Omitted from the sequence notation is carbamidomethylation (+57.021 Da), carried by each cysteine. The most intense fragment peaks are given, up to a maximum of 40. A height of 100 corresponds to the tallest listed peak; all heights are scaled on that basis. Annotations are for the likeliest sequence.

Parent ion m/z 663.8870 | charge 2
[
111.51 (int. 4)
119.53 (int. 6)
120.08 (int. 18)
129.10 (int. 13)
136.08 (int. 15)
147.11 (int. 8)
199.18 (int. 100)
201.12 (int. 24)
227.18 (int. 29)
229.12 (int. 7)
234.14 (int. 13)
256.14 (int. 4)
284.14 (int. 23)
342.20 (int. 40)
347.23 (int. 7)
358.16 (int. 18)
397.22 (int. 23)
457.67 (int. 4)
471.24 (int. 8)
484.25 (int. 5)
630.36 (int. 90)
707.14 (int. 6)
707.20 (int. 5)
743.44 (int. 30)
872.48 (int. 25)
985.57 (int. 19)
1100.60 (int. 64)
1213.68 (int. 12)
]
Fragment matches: -
What it could be: no peptide assigned
Precursor neutral mass: 1325.759 Da

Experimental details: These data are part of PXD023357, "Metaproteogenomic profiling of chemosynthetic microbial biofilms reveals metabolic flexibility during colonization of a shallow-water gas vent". Proteins extracted in Laemmli buffer with DTT, sonication, 95 °C, then urea; SDS-PAGE in-gel tryptic digest; label-free nanoLC-MS/MS on C18 with Q Exactive HF, data-dependent top-20 HCD; X!Tandem search against metagenomes. Conditions of this sample: organism: microbial mat metagenome (Epsilon- and Gammaproteobacteria); material: filamentous microbial biofilm; setting: shallow-water marine gas vent, about 3 m depth; extract: total protein, Laemmli buffer and urea, in-gel trypsin digest; method: label-free nanoLC-MS/MS, C18, Q Exactive HF, data-dependent acquisition. Digestion was done with trypsin.